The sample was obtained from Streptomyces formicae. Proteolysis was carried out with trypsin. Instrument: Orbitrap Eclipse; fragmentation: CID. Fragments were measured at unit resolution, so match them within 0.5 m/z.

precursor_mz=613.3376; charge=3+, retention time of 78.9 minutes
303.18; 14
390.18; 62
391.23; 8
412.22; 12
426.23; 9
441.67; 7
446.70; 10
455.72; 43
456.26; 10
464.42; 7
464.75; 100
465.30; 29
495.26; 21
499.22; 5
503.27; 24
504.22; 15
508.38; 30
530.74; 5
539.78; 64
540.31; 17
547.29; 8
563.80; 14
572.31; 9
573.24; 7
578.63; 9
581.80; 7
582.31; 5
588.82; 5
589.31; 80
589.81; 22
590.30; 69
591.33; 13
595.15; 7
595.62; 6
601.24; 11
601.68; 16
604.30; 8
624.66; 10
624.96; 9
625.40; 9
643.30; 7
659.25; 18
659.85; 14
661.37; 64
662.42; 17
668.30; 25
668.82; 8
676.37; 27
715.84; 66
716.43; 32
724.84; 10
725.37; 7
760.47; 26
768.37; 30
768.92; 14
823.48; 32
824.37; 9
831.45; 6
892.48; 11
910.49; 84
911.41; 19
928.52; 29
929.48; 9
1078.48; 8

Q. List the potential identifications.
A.
1. [TMTpro]-ELEFSPAVASLSQR (99%)

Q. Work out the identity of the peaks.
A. 303.18 = y2, 390.18 = y3, 391.23 = y3 13C, 455.72 = b5²⁺ or y9-H2O²⁺, 464.75 = y9²⁺, 499.22 = y10-H2O²⁺, 503.27 = y4, 508.38 = y10²⁺, 530.74 = b7-H2O²⁺, 539.78 = b7²⁺, 547.29 = b2, 572.31 = y5-H2O, 581.80 = y11²⁺, 589.31 = b8²⁺, 590.30 = y5, 591.33 = y5 13C, 624.96 = b9²⁺, 643.30 = y6-H2O, 661.37 = y6, 662.42 = y6 13C, 668.30 = b10²⁺, 676.37 = b3, 715.84 = b11-H2O²⁺, 724.84 = b11²⁺, 760.47 = y7, 768.37 = b12²⁺, 823.48 = b4, 824.37 = b4 13C, 831.45 = y8, 892.48 = b5-H2O, 910.49 = b5, 911.41 = b5 13C, 928.52 = y9, 929.48 = y9 13C, 1078.48 = b7

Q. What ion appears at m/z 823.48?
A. Assignment for m/z 823.48: b4, i.e. the first 4 residues (ELEF), charge 1+.

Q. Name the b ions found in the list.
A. b2, b3, b4, b5, b7, b8, b9, b10, b11 and b12.